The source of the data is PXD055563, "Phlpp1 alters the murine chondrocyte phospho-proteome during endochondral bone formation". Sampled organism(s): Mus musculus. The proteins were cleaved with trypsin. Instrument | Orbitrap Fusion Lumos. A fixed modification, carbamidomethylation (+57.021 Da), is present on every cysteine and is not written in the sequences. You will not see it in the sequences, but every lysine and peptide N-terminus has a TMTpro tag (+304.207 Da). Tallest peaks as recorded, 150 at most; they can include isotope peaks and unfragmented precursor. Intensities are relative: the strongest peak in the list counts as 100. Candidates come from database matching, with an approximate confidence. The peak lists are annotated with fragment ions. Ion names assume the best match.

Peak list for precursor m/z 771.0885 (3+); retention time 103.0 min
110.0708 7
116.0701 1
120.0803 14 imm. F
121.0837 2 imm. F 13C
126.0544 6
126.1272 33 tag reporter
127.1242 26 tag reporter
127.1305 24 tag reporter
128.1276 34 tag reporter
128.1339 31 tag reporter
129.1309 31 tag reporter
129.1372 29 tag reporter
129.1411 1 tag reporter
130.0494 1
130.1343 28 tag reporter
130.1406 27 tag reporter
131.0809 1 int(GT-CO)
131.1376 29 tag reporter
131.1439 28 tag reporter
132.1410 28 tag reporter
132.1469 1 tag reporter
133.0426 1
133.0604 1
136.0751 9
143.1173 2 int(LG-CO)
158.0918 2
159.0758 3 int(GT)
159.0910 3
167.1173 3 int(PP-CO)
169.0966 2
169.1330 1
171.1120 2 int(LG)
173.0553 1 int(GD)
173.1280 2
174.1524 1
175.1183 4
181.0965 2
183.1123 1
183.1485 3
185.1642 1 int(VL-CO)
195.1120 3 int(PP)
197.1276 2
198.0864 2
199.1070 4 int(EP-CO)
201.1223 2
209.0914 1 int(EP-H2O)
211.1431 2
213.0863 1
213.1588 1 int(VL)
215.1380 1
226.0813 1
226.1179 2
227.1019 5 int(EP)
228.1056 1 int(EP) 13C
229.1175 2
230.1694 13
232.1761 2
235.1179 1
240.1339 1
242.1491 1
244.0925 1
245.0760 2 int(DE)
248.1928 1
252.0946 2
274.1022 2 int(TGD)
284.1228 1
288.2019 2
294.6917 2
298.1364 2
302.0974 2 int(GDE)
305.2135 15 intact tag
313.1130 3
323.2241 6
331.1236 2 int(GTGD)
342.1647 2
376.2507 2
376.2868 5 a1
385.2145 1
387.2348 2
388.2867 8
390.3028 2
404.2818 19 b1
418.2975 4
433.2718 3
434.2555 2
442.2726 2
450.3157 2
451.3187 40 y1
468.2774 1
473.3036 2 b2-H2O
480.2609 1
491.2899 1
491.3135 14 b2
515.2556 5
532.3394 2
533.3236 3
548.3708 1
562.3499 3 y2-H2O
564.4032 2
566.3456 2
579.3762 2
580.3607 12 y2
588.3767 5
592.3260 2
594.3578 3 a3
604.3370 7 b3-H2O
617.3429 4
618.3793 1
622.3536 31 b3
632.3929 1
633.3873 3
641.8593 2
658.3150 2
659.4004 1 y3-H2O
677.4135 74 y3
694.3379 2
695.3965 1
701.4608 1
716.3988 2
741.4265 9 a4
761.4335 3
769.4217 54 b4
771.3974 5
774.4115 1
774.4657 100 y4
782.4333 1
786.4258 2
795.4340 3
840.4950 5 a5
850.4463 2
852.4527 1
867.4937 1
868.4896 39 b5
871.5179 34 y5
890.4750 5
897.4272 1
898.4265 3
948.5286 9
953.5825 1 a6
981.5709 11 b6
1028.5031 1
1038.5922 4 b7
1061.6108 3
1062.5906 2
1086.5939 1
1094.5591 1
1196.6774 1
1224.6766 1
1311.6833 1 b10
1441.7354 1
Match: VSMFVLGTGDEPPPEK, probability 99%
Modifications: only the fixed ones | Formula: C92[13C]14H169N19[15N]4O31S | Calculated mass: 2310.2427 Da | Error: +0.4 ppm | Share of listed intensity explained: 80% | From protein: Myoferlin (Myof, Q69ZN7) | Position in protein: 318-333 | Precursor neutral mass: 2310.244 Da | Order not fixed by the main ion series: T8-D10